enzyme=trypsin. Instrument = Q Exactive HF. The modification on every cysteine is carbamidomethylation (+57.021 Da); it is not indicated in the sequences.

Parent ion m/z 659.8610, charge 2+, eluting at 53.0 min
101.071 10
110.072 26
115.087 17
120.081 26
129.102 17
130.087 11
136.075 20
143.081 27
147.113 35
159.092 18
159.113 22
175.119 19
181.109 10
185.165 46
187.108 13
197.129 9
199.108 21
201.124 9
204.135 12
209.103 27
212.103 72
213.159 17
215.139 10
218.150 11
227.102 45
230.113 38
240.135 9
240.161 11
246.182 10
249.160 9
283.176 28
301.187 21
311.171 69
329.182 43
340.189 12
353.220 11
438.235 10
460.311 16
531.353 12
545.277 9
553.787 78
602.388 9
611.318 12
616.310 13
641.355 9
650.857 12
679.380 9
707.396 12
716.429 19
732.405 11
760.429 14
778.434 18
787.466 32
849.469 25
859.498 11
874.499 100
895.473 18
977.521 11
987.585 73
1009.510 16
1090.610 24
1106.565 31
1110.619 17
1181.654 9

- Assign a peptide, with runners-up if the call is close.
  VIPNYNLMGVAK
Probability correct: 99%

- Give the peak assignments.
  147.113 y1, 218.150 y2, 732.405 y7, 895.473 y8, 1009.510 y9, 1106.565 y10, 553.787 y10++, 213.159 b2, 129.102 y1-H2O, 130.087 y1-NH3, 201.124 y2-NH3, 545.277 y10-NH3++, 185.165 a2, 650.857 precursor-H2O++, 136.075 Y immonium
Apparently also in the isolation window: AASVISANAATIVK/2 at m/z 658.38, with 143.081 b2, 230.113 b3, 246.182 y2, 329.182 b4, 460.311 y4, 531.353 y5, 602.388 y6, 716.429 y7, 787.466 y8, 874.499 y9, 987.585 y10